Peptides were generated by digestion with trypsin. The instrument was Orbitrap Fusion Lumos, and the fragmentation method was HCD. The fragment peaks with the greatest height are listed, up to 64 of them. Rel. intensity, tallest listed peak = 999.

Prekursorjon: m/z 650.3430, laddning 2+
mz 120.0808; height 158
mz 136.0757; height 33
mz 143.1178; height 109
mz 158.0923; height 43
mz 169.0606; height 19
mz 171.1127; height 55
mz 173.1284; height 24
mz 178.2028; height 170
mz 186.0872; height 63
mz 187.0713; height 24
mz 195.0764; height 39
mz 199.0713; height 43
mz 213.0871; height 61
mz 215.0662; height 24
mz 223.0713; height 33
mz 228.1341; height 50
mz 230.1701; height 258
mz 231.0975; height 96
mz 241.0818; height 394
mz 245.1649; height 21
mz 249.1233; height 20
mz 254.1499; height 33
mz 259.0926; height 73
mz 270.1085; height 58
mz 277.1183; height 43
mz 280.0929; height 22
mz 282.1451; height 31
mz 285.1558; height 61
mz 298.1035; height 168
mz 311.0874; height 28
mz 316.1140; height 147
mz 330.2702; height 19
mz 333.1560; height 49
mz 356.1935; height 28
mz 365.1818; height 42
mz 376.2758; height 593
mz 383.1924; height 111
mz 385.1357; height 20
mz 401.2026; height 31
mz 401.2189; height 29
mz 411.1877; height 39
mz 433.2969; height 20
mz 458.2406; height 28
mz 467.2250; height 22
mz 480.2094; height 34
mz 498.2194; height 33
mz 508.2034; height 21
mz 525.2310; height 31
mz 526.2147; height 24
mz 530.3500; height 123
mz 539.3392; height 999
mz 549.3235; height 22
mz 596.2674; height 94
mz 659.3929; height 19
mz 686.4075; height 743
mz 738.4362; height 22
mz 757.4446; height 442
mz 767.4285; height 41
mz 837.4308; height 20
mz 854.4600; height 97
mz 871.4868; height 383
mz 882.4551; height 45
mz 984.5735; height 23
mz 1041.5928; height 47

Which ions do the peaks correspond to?
- y1+, 376.2758
- y2+, 539.3392
- y3+, 686.4075
- y4+, 757.4446
- y5+, 871.4868
- y6+, 984.5735
- y7+, 1041.5928
- b2+, 259.0926
- b3+, 316.1140
- y5-NH3+, 854.4600
- b2-H2O+, 241.0818
- b3-H2O+, 298.1035
- b4-H2O+, 411.1877
- b5-H2O+, 525.2310
- b5-NH3+, 526.2147
- b6-H2O+, 596.2674
- a2+, 231.0975
- internal-GL-CO, 143.1178
- internal-NA-CO, 158.0923
- internal-EG-H2O, 169.0606
- internal-GL, 171.1127
- internal-NA, 186.0872
- internal-EG, 187.0713
- internal-LN, 228.1341
- internal-GLN, 285.1558
- internal-NAF, 333.1560
- internal-GLNA, 356.1935
- Imm-F, 120.0808
- Imm-Y, 136.0757
- tag ion, 230.1701

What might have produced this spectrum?
EEGLNAFYK(tmt)
Reliability: 0.99

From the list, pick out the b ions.
b2 and b3.

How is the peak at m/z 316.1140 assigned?
Ion b3+ is the peak at m/z 316.1140: the first 3 residues (EEG), charge 1+.

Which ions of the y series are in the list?
y1, y2, y3, y4, y5, y6 and y7.

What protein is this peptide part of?
Solute carrier family 25 member 3 (Slc25a3, Q8VEM8), residues 205 to 213.